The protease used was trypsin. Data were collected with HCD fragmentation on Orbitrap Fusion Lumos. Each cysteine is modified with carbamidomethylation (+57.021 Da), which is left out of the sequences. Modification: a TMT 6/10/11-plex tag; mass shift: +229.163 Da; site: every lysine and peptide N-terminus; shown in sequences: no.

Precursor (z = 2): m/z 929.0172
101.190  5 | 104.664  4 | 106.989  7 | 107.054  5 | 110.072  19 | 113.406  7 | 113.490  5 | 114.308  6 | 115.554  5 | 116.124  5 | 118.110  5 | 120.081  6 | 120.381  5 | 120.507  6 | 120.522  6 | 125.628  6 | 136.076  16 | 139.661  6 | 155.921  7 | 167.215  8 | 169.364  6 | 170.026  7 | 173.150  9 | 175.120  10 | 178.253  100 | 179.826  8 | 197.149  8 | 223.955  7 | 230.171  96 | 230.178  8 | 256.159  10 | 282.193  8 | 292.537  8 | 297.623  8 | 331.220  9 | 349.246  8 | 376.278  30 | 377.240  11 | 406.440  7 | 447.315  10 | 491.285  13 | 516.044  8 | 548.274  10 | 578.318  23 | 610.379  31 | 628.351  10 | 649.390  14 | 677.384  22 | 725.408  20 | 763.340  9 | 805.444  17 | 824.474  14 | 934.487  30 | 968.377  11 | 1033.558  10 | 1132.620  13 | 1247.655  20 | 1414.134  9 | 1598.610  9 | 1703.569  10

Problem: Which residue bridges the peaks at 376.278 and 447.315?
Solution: Here the gap is 71.037, a match for alanine (A) with its residue mass of 71.037.

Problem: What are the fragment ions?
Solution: y1 376.278 | y2 447.315 | y3 610.379 | y4 725.408 | y5 824.474 | b1 377.240 | b2 491.285 | b3 578.318 | b4 677.384 | b5 805.444 | b6 934.487 | b7 1033.558 | b8 1132.620 | b9 1247.655 | a1 349.246 | a4 649.390 | imm F 120.081 | imm Y 136.076 | whole tag 230.171

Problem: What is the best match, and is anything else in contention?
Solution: FNSVQEVVDYAK (prob. 0.99)

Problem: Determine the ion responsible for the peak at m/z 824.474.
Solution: The ion y5 accounts for m/z 824.474: the last 5 residues (VDYAK), charge 1+.

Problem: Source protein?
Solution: Uncharacterized protein (Dhaf_4416, B8FVL9), residues 144 to 155.

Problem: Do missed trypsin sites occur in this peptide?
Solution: None present.